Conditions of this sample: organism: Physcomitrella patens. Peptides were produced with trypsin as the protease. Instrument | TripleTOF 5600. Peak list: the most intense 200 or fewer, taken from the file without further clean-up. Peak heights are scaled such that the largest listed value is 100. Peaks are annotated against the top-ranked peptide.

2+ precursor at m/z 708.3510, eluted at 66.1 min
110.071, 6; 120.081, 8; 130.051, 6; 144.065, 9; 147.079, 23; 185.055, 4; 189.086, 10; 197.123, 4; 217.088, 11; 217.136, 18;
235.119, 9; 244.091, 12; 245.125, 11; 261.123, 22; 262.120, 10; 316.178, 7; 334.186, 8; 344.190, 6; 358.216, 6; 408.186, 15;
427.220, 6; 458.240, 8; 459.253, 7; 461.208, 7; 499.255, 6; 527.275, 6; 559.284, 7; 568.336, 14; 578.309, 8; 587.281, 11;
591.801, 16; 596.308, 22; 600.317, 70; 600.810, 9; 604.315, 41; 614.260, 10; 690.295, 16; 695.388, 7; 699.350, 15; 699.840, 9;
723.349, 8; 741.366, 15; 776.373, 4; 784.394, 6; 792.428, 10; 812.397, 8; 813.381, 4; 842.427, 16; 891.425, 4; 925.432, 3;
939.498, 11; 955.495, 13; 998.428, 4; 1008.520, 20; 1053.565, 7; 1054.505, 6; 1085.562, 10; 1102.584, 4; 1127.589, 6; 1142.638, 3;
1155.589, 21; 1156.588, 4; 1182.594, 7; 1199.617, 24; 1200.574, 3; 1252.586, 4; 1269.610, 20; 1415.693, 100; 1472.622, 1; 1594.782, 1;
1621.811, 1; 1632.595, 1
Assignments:
147.08	y1
261.12	y2
408.19	y3
604.32	y5
741.37	y6
842.43	y7
955.50	y8
1102.58	y9
1199.62	y10
600.32	y10(2+)
461.21	b4
812.40	b7
1008.52	b9
1155.59	b10
578.31	b10(2+)
1269.61	b11
130.05	y1-NH3
244.09	y2-NH3
587.28	y5-NH3
1085.56	y9-NH3
1182.59	y10-NH3
591.80	y10-NH3(2+)
891.43	b8-H2O
1252.59	b11-NH3
189.09	a2
1127.59	a10
699.35	p-H2O(2+)
699.84	p-NH3(2+)
1415.69	p
235.12	internal HP
262.12	internal FN
334.19	internal HPV
358.22	internal PFL
458.24	internal PVFN
110.07	Imm-H
120.08	Imm-F
1156.59	b10 M+1
Top hit: DTPFLTHPVFNQ (almost certain, 99%)
Mods: none
Formula: C66H94N16O19
Calculated monoisotopic mass: 1414.6881 Da
Mass error: -0.5 ppm
Matched intensity: 70%
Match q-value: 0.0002
Measured neutral mass: 1414.687 Da
Peptide ends: one end was not made by the enzyme